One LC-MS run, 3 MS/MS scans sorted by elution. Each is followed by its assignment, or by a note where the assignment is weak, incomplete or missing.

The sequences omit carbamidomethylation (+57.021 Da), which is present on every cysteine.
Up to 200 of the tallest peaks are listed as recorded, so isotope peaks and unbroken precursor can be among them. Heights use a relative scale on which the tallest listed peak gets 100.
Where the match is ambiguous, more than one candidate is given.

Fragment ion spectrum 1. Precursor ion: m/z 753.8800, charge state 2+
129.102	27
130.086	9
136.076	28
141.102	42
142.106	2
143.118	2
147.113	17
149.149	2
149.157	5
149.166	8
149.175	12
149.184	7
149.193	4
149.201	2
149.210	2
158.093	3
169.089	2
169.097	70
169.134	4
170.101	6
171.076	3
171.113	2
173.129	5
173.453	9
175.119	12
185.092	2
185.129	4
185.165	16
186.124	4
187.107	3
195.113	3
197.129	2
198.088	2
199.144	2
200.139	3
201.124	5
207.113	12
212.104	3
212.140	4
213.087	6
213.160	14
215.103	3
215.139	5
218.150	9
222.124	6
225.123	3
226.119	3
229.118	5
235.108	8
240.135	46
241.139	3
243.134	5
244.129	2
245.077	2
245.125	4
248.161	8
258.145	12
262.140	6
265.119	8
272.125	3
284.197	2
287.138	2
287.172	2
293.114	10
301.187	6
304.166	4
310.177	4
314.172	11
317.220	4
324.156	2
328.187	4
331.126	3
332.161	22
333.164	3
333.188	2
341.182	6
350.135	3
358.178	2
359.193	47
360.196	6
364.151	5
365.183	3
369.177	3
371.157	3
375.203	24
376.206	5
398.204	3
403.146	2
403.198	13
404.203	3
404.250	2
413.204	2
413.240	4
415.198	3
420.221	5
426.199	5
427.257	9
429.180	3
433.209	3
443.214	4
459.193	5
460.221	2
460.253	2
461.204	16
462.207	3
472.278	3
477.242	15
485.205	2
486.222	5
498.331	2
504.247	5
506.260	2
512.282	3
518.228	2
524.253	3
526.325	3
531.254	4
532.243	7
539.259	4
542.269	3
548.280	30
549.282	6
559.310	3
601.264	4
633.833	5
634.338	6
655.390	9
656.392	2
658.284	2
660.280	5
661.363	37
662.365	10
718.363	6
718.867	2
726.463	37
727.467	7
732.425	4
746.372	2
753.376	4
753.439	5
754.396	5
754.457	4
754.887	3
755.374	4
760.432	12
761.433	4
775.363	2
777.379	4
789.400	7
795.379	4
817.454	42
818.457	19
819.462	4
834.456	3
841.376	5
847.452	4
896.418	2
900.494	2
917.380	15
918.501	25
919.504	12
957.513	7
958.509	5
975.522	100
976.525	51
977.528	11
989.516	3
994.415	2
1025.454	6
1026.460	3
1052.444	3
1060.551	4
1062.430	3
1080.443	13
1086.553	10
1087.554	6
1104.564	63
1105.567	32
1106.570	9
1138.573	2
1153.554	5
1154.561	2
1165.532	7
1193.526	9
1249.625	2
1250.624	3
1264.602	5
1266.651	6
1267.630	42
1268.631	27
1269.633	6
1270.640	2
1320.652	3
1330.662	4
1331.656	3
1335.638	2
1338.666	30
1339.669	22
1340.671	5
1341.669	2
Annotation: nothing assigned
Best candidate: not identified
Precursor neutral mass: 1505.745 Da

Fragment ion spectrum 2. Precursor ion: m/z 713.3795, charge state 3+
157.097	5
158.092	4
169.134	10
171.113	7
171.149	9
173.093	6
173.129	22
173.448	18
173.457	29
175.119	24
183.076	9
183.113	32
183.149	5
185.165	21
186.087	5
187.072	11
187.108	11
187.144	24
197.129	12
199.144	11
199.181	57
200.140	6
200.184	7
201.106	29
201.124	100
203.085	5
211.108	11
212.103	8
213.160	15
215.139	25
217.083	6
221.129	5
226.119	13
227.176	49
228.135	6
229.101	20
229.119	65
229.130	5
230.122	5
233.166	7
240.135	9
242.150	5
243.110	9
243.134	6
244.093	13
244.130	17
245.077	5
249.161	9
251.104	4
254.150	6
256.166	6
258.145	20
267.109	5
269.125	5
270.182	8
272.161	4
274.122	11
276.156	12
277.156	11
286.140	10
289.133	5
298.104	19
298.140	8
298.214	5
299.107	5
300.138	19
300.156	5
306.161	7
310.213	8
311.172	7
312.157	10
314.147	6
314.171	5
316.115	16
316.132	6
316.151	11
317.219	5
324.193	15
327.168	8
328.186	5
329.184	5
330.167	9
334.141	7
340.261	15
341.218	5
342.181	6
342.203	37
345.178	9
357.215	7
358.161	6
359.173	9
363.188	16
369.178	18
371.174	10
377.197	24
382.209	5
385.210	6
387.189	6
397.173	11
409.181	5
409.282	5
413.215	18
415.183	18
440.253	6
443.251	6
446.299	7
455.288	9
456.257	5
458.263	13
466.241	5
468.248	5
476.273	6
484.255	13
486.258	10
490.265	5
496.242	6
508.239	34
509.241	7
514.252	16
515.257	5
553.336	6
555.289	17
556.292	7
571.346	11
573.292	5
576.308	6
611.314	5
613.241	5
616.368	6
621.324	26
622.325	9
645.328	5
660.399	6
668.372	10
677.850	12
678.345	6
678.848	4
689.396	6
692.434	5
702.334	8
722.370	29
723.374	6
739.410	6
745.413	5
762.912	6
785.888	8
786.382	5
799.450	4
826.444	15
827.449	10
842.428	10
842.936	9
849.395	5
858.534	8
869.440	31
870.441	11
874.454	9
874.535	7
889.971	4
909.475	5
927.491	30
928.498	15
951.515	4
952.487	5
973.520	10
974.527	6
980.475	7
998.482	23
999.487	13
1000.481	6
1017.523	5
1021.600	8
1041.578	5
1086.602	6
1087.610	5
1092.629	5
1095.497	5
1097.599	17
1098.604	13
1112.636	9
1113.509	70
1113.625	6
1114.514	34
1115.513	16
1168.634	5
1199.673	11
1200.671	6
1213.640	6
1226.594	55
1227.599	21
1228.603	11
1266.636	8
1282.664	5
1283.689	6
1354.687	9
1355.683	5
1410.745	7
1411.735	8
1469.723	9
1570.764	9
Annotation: 175.119 -> y1 +R; 306.161 -> y2 +M; 377.197 -> y3 +A; 508.239 -> y4 +M; 621.324 -> y5 +L; 722.370 -> y6 +T; 869.440 -> y7 +F; 998.482 -> y8 +E; 1113.509 -> y9 +D; 1226.594 -> y10 +I; 1354.687 -> y11 +K; 677.850 -> y11++; 1469.723 -> y12 +D; 1570.764 -> y13 +T; 785.888 -> y13++; 842.428 -> y14++ +L; 229.119 -> b2 +EV; 342.203 -> b3 +L; 455.288 -> b4 +I; 158.092 -> y1-NH3; 289.133 -> y2-NH3; 980.475 -> y8-H2O; 1095.497 -> y9-H2O; 889.971 -> y15-H2O++; 211.108 -> b2-H2O; 324.193 -> b3-H2O; 201.124 -> a2; 312.157 -> internal LTD-H2O; 327.168 -> internal TDK-H2O; 330.167 -> internal LTD; 340.261 -> internal LIL; 345.178 -> internal TDK; 357.215 -> internal DKI; 358.161 -> internal IDE; 443.251 -> internal ILTD; 458.263 -> internal LTDK; 486.258 -> internal KIDE; 230.122 -> b2 isotope; 509.241 -> y4 isotope; 622.325 -> y5 isotope; 678.345 -> y11++ isotope; 678.848 -> y11++ 2nd isotope; 723.374 -> y6 isotope; 786.382 -> y13++ isotope; 842.936 -> y14++ isotope; 870.441 -> y7 isotope; 999.487 -> y8 isotope; 1114.514 -> y9 isotope; 1115.513 -> y9 2nd isotope; 1227.599 -> y10 isotope; 1228.603 -> y10 2nd isotope; 1355.683 -> y11 isotope
Best candidate: EVLILTDKIDEFTLMAMR - almost certain
Precursor error: +0.2 ppm
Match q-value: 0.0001
Precursor neutral mass: 2137.117 Da

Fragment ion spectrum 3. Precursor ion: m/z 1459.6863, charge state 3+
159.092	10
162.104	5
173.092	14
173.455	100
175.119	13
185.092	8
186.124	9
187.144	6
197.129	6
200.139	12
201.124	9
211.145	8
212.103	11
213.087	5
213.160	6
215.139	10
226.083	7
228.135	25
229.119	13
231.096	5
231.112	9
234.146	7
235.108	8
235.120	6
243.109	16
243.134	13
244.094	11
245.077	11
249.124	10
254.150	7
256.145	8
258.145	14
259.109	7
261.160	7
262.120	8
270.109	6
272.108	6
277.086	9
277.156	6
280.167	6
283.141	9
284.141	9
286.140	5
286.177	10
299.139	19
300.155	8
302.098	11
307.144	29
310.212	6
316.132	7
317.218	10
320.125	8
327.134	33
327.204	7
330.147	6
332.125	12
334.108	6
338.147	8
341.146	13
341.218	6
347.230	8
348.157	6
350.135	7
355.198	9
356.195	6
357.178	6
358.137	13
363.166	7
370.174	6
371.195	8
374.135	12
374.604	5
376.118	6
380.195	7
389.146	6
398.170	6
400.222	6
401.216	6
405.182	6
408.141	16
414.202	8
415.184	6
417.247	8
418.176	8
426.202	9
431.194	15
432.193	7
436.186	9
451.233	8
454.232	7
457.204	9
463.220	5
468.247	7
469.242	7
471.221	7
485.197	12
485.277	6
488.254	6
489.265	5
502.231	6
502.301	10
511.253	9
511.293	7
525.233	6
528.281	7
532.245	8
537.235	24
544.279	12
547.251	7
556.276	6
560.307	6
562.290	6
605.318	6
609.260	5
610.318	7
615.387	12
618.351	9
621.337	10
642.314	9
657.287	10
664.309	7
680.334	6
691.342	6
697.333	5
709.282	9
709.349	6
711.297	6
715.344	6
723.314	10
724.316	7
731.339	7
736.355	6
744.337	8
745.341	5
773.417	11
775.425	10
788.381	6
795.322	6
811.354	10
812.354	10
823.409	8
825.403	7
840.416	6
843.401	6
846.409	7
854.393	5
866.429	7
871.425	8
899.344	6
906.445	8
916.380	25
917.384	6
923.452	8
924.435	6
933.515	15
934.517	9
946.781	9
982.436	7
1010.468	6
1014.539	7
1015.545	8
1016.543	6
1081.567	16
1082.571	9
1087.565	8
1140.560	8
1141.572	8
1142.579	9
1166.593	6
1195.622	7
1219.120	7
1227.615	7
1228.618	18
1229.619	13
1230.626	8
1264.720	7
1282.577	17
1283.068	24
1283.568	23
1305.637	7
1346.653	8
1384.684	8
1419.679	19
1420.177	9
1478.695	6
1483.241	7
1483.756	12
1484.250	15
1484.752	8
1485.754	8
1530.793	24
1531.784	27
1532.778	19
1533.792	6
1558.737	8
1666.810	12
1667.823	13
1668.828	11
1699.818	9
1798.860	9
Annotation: nothing assigned
Best candidate: no reliable match
Precursor neutral mass: 4376.037 Da

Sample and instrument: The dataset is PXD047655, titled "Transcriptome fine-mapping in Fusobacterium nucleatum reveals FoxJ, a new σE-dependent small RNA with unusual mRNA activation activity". Origin (species): Fusobacterium nucleatum subsp. nucleatum ATCC 23726. Experimental condition: strain: ATCC 23726; material: cells; genome: NZ_CP028109.1. The digest was prepared with trypsin. Instrument: Orbitrap Fusion; fragmentation: HCD.